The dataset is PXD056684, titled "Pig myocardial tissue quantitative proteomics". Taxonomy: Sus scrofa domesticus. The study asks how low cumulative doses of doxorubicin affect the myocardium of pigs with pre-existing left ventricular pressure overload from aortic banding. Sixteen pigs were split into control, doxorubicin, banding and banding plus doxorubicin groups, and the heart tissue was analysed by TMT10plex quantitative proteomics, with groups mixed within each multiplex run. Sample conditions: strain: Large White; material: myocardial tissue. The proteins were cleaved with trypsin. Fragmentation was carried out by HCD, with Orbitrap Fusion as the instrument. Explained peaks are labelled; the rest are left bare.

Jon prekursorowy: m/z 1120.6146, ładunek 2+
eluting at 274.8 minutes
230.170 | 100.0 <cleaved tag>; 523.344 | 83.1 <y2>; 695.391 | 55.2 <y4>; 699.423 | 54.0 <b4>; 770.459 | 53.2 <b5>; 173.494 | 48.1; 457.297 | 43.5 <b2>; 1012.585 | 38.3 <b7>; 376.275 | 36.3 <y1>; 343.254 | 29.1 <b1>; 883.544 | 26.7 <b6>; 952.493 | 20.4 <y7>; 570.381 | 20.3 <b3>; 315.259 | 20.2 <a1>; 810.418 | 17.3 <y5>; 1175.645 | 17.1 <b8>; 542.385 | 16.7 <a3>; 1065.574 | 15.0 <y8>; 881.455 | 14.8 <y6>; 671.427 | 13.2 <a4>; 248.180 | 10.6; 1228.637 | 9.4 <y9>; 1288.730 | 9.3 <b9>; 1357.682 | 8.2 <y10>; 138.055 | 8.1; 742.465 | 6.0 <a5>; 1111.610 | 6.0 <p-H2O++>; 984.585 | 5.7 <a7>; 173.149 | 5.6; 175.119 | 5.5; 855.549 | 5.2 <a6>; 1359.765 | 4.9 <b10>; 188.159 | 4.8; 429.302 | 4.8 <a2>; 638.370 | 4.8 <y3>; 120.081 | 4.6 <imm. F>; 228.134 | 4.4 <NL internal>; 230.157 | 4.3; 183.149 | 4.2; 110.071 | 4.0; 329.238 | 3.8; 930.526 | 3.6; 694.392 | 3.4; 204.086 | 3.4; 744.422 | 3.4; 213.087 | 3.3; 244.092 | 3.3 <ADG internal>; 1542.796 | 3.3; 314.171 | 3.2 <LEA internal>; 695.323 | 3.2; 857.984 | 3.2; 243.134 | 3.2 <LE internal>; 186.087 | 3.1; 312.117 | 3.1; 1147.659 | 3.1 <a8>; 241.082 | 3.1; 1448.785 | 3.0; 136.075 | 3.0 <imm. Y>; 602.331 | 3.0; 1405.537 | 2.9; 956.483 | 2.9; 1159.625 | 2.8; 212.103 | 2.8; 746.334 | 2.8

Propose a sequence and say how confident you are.
[TMT6plex]-LNLEAIEYLAADGDFK[TMT6plex] [secure]

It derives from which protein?
Galectin (Q7M2S1), residues 37 to 52.